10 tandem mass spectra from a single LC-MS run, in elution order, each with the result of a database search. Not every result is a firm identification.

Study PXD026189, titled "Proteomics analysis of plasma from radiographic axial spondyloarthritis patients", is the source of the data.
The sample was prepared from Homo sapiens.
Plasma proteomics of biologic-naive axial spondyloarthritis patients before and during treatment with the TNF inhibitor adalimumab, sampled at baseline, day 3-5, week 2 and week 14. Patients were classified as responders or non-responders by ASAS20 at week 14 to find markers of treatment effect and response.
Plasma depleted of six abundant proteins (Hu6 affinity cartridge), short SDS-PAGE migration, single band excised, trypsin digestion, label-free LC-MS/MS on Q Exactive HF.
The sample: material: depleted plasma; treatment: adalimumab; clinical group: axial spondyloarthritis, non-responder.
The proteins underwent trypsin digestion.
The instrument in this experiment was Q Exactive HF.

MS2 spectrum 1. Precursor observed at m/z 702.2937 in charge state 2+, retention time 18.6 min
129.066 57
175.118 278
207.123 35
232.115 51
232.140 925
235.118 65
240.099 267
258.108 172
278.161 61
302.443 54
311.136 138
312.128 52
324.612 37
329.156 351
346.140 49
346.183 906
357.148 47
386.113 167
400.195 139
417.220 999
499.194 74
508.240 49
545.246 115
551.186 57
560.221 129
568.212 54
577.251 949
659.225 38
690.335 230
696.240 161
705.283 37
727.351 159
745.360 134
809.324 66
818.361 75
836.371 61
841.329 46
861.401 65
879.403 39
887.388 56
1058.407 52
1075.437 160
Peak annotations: 175.118 (y1) | 232.140 (y2) | 346.183 (y3) | 417.220 (y4) | 577.251 (y5) | 690.335 (y6) | 841.329 (y7) | 1075.437 (y9) | 258.108 (b2) | 1058.407 (b9) | 329.156 (y3-NH3) | 400.195 (y4-NH3) | 560.221 (y5-NH3) | 240.099 (b2-H2O) | 311.136 (b3-H2O) | 545.246 (b5-H2O) | 696.240 (b6-H2O) | 809.324 (b7-H2O) | 207.123 (internal PH-CO) | 235.118 (internal PH) | 386.113 (internal PHC(triox)) | 499.194 (internal PHC(triox)I) | 659.225 (internal PHC(triox)IC(cam))
ID: EQAPHC(triox)IC(cam)ANGR - 90%
Modifications: trioxidation on C6 and carbamidomethylation on C8; Calculated monoisotopic mass: 1402.5718 Da; Error: +0.8 ppm; Bonds covered: 9 of 11; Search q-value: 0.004; Precursor neutral mass: 1402.573 Da

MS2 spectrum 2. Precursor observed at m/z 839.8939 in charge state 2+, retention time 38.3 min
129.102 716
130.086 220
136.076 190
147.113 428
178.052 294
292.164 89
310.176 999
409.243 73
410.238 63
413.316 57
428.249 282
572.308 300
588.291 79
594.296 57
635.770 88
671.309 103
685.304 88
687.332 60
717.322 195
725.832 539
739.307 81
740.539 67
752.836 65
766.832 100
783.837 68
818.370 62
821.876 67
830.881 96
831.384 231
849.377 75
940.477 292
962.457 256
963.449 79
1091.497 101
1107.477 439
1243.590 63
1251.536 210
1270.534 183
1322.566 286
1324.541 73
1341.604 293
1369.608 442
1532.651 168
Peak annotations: 147.113 (y1) | 310.176 (y2) | 409.243 (y3) | 572.308 (y4) | 687.332 (y5) | 940.477 (y8) | 1091.497 (y9) | 1251.536 (y10) | 1322.566 (y11) | 725.832 (y12(2+)) | 428.249 (b4) | 739.307 (b6) | 1107.477 (b10) | 1270.534 (b11) | 635.770 (b11(2+)) | 1369.608 (b12) | 685.304 (b12(2+)) | 1532.651 (b13) | 766.832 (b13(2+)) | 129.102 (y1-H2O) | 130.086 (y1-NH3) | 292.164 (y2-H2O) | 717.322 (y12-NH3(2+)) | 410.238 (b4-H2O) | 1341.604 (a12) | 830.881 (precursor-H2O(2+)) | 831.384 (precursor-NH3(2+)) | 136.076 (Y immonium)
ID: LDKAC(cam)EPGVDYVYK with a sodium ion in place of a proton (+21.982 Da) (unlocalised) - 90%
Precursor neutral mass: 1677.773 Da

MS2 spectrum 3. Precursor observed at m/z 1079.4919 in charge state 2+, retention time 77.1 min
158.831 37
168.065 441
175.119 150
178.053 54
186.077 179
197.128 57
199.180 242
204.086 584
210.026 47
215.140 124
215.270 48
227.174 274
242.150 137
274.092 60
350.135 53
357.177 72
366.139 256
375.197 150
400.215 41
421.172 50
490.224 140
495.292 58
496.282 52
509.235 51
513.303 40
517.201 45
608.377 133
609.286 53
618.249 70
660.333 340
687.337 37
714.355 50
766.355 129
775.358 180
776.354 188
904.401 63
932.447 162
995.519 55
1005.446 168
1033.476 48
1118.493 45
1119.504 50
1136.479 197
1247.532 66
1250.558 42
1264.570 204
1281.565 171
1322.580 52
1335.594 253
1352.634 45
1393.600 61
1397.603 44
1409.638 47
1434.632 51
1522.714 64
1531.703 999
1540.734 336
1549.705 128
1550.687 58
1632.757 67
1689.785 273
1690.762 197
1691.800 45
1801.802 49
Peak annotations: 609.286 (y6) | 1540.734 (y16) | 1801.802 (y18) | 357.177 (b4) | 517.201 (b5) | 618.249 (b6) | 1322.580 (b13) | 1393.600 (b14) | 1549.705 (b16) | 775.358 (b16(2+)) | 242.150 (y3-H2O) | 1522.714 (y16-H2O) | 1531.703 (b16-H2O) | 766.355 (b16-H2O(2+)) | 1005.446 (b21-NH3(2+)) | 350.135 (internal DYA) | 421.172 (internal FSDA)
ID: ADIGC(cam)TPGSGKDYAGVFSDAGL - 85% or something else - 15%
Modifications: carbamidomethylation on C5; Calculated monoisotopic mass: 2156.9684 Da; Error: +0.4 ppm; Bonds covered: 6 of 21; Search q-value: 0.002; Precursor neutral mass: 2156.969 Da

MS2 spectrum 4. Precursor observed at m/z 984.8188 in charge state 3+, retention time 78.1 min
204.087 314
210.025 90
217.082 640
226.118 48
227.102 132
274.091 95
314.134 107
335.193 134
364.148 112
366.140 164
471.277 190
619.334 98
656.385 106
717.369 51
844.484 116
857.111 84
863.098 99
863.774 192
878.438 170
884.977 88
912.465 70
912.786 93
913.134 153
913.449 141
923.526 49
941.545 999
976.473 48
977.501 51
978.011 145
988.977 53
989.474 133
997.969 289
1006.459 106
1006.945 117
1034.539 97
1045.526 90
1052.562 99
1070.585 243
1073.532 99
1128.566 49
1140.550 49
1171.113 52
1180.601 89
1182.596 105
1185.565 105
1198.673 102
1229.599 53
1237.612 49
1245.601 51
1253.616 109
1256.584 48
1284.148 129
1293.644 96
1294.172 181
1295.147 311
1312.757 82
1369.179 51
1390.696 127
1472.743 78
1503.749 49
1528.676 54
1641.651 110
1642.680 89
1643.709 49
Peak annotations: 335.193 (y3) | 619.334 (y6) | 844.484 (y8) | 941.545 (y9) | 471.277 (y9(2+)) | 1070.585 (y10) | 1198.673 (y11) | 656.385 (y12(2+)) | 884.977 (y16(2+)) | 978.011 (y17(2+)) | 1034.539 (y18(2+)) | 1171.113 (y20(2+)) | 1295.147 (y22(2+)) | 863.774 (y22(3+)) | 912.786 (y23(3+)) | 217.082 (b2) | 364.148 (b3) | 1641.651 (b13) | 1006.459 (b16(2+)) | 923.526 (y9-H2O) | 1052.562 (y10-H2O) | 1237.612 (y21-H2O(2+)) | 227.102 (internal EP)
ID: SEFPESWLWNVEDLKEPPKNGISTK + a sodium ion in place of a proton (+21.982 Da) (site open) - 90%
Precursor neutral mass: 2951.435 Da

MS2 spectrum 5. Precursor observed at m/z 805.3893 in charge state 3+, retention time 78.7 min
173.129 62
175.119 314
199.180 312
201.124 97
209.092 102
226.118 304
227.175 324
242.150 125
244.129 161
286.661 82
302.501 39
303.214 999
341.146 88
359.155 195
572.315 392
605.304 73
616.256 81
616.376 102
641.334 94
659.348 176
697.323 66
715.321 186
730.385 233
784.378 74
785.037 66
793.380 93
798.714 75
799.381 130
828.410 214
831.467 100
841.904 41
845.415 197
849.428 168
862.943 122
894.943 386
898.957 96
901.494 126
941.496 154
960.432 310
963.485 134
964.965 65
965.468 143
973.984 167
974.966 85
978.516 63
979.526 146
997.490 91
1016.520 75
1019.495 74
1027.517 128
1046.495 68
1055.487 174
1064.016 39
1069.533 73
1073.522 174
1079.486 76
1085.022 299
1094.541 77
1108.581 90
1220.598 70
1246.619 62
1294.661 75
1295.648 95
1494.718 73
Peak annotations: -
ID: no confident match
Precursor neutral mass: 2413.146 Da

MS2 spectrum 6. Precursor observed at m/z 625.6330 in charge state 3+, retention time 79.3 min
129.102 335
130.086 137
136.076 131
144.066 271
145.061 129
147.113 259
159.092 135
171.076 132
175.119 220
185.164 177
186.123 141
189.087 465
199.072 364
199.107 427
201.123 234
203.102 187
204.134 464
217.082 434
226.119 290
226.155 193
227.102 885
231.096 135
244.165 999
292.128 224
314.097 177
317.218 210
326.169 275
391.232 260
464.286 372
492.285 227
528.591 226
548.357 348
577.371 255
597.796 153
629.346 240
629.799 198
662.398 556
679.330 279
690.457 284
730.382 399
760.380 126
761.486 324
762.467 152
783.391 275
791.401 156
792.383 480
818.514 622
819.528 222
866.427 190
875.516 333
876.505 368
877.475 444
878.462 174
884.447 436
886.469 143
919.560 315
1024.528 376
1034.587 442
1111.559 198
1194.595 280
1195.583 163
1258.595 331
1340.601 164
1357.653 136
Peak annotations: 147.113 (y1) | 244.165 (y2) | 391.232 (y3) | 492.285 (y4) | 629.346 (y5) | 730.382 (y6) | 1024.528 (y8) | 1258.595 (y10) | 629.799 (y10(2+)) | 1357.653 (y11) | 679.330 (y11(2+)) | 792.383 (y13(2+)) | 528.591 (y13(3+)) | 145.061 (b2) | 292.128 (b3) | 129.102 (y1-H2O) | 130.086 (y1-NH3) | 226.155 (y2-H2O) | 1194.595 (y10-CH4SO) | 597.796 (y10-CH4SO(2+)) | 760.380 (y13-CH4SO(2+)) | 783.391 (y13-H2O(2+)) | 326.169 (internal PQ(deam)V)
ID: SGFPQ(deam)VSM(ox)FFTHTFPK - 90%
Modifications: deamidation on Q5 and oxidation on M8; Calculated monoisotopic mass: 1873.8709 Da; Error: +3.3 ppm; Bonds covered: 11 of 15; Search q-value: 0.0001; Precursor neutral mass: 1873.877 Da

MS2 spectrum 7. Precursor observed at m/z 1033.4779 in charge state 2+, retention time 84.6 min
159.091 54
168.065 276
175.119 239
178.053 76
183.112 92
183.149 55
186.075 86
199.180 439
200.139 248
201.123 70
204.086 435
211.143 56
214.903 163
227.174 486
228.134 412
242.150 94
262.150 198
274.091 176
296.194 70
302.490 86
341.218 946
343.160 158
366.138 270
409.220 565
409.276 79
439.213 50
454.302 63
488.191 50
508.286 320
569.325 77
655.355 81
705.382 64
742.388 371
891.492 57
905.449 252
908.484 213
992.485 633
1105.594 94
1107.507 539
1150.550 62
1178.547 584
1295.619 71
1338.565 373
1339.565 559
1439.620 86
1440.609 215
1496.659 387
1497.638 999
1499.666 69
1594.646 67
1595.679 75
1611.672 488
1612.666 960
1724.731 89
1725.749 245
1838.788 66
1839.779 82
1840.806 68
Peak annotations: -
ID: no reliable match
Precursor neutral mass: 2064.941 Da

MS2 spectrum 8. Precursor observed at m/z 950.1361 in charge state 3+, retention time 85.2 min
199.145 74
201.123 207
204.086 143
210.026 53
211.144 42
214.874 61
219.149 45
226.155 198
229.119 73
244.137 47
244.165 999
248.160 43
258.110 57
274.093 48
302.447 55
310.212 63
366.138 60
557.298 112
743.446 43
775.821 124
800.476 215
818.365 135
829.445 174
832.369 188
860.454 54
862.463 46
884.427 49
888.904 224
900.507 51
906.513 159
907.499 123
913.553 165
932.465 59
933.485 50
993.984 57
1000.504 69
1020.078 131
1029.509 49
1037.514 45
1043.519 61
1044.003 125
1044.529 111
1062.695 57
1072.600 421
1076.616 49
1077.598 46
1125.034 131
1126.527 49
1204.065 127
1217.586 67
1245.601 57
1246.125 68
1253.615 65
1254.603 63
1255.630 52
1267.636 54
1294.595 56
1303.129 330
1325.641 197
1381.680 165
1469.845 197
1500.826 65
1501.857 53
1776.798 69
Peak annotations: 244.165 (y2) | 862.463 (y7) | 1072.600 (y9) | 1325.641 (y22(2+)) | 199.145 (b2) | 775.821 (b13(2+)) | 832.369 (b14(2+)) | 1776.798 (b15) | 888.904 (b15(2+)) | 993.984 (b17(2+)) | 1043.519 (b18(2+)) | 1125.034 (b19(2+)) | 1245.601 (b21(2+)) | 1303.129 (b22(2+)) | 226.155 (y2-H2O) | 1294.595 (b22-NH3(2+)) | 211.144 (internal PL) | 310.212 (internal PLV)
ID: VVSMDENFHPLNELIPLVYIQDPK plus a calcium ion in place of two protons (+37.947 Da), site not determined - 40% or something else - 60%
Precursor neutral mass: 2847.386 Da

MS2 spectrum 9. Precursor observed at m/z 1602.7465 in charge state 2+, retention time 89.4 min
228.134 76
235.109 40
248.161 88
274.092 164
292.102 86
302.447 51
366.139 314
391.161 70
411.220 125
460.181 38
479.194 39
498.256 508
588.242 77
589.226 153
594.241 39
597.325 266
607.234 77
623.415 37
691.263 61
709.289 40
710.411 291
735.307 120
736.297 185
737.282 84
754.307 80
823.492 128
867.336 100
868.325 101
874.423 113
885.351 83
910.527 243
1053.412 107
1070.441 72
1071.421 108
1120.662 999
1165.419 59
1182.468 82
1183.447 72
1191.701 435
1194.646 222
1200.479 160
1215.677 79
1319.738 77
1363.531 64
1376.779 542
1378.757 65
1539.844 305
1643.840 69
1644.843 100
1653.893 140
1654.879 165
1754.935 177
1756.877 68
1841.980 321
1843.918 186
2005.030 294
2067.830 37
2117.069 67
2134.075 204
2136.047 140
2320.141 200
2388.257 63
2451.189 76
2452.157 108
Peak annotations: 248.161 (y2) | 411.220 (y3) | 498.256 (y4) | 597.325 (y5) | 710.411 (y6) | 823.492 (y7) | 910.527 (y8) | 1120.662 (y10) | 1191.701 (y11) | 1376.779 (y13) | 1539.844 (y14) | 1653.893 (y15) | 1754.935 (y16) | 1841.980 (y17) | 2005.030 (y18) | 2134.075 (y19) | 2320.141 (y20) | 2451.189 (y21) | 607.234 (b5) | 754.307 (b6) | 885.351 (b7) | 1071.421 (b8) | 1200.479 (b9) | 1363.531 (b10) | 2117.069 (y19-NH3) | 460.181 (b4-H2O) | 589.226 (b5-H2O) | 736.297 (b6-H2O) | 737.282 (b6-NH3) | 867.336 (b7-H2O) | 868.325 (b7-NH3) | 1053.412 (b8-H2O) | 1182.468 (b9-H2O) | 1183.447 (b9-NH3) | 2067.830 (b17-NH3) | 235.109 (internal YA) | 391.161 (internal NQ(deam)F) | 479.194 (internal WEY) | 594.241 (internal Q(deam)FMW) | 623.415 (internal PLSLLV)
ID: EYANQ(deam)FMWEYSTNYGQAPLSLLVSYTK - 85% or EYAN(deam)QFMWEYSTNYGQAPLSLLVSYTK - 10%
These differ only in where the modification sits.
Modifications: deamidation on Q5; Calculated monoisotopic mass: 3203.4798 Da; Error: -0.4 ppm; Bonds covered: 19 of 26; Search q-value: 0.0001; Precursor neutral mass: 3203.478 Da

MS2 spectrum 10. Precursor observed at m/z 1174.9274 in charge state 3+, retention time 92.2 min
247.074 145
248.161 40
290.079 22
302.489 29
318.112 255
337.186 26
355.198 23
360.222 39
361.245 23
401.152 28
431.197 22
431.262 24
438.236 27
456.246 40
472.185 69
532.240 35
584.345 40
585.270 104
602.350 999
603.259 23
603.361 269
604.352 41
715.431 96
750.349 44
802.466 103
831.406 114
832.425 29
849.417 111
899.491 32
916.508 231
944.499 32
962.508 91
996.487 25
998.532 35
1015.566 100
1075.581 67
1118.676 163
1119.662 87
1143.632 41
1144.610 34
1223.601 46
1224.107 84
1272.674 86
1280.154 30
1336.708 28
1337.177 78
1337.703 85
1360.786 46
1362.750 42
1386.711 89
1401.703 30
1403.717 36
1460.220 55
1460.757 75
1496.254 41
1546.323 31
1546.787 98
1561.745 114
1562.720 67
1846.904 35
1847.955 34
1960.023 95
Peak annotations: 248.161 (y2) | 361.245 (y3) | 602.350 (y6) | 715.431 (y7) | 802.466 (y8) | 916.508 (y9) | 1015.566 (y10) | 1143.632 (y11) | 1272.674 (y12) | 1401.703 (y13) | 1561.745 (y14) | 1224.107 (y22(2+)) | 1337.177 (y24(2+)) | 1386.711 (y25(2+)) | 247.074 (b2) | 318.112 (b3) | 431.197 (b4) | 532.240 (b5) | 750.349 (b7) | 849.417 (b8) | 962.508 (b9) | 1075.581 (b10) | 1847.955 (b17) | 584.345 (y6-H2O) | 899.491 (y9-NH3) | 998.532 (y10-NH3) | 585.270 (b6-H2O) | 831.406 (b8-H2O) | 944.499 (b9-H2O) | 1144.610 (b11-H2O) | 290.079 (internal C(cam)E) | 355.198 (internal SLPG) | 431.262 (internal AFVL) | 456.246 (internal PGSIT)
ID: DMALTAFVLISLQ(deam)EAKDIC(cam)EEQVNSLPGSITK at M+1 - 90%
Modifications: deamidation on Q13 and carbamidomethylation on C19; Calculated monoisotopic mass: 3520.7681 Da; Bonds covered: 20 of 31; Precursor neutral mass: 3521.760 Da (M+1 peak)